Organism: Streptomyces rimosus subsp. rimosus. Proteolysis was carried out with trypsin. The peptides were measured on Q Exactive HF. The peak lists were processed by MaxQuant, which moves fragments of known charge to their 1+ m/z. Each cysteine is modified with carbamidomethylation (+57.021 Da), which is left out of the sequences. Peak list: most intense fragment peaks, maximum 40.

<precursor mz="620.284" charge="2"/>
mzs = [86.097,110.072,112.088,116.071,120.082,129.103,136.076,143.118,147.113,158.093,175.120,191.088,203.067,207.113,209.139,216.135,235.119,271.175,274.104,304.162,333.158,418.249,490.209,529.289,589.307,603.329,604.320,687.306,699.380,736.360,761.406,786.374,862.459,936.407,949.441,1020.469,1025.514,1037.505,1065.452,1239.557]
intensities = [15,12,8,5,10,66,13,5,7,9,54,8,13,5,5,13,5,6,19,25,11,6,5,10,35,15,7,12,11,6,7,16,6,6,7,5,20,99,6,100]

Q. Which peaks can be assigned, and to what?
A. imm. R-NH3 = 112.088, imm. Y = 136.076, y1-NH3 = 158.093, y1 = 175.120, b2 = 203.067, b3 = 274.104, y2 = 304.162, y4 = 589.307, y5-NH3 = 687.306, y6-NH3 = 786.374, b8 = 936.407, y7-NH3 = 949.441, y8-NH3 = 1020.469, y8 = 1037.505, b9 = 1065.452, precursor = 1239.557

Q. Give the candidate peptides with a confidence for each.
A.
1. SDAYVDREER, probability 0.99